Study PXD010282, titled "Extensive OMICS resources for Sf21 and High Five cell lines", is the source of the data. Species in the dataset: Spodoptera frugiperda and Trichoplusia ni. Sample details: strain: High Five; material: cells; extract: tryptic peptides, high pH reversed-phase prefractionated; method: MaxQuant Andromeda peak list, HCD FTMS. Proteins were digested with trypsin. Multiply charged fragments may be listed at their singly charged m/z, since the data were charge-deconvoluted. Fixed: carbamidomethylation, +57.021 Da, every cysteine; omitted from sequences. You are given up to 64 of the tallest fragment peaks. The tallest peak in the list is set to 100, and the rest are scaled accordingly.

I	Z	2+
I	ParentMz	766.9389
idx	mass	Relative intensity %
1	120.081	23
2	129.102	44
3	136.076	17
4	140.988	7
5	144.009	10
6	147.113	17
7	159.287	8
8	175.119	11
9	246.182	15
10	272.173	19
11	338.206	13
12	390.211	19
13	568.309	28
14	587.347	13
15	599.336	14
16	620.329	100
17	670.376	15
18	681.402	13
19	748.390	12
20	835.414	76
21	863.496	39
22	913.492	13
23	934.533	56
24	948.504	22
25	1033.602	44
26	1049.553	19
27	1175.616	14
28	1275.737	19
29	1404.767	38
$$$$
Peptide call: KEELVAYLNNIVK, probability 99%
Mods: none | Precursor mass error: +1.5 ppm | Share of listed intensity explained: 45% | Cleavages seen: 8 of 12 | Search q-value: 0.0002 | Order taken from the database: E3-L4, Y7-L8, N9-I11
Marked peaks:
mz,ion
129.10,y1-H2O
136.08,Y immonium
147.11,y1
246.18,y2
587.35,y5
599.34,b5
670.38,b6
863.50,y7
934.53,y8
1033.60,y9
1275.74,y11
1404.77,y12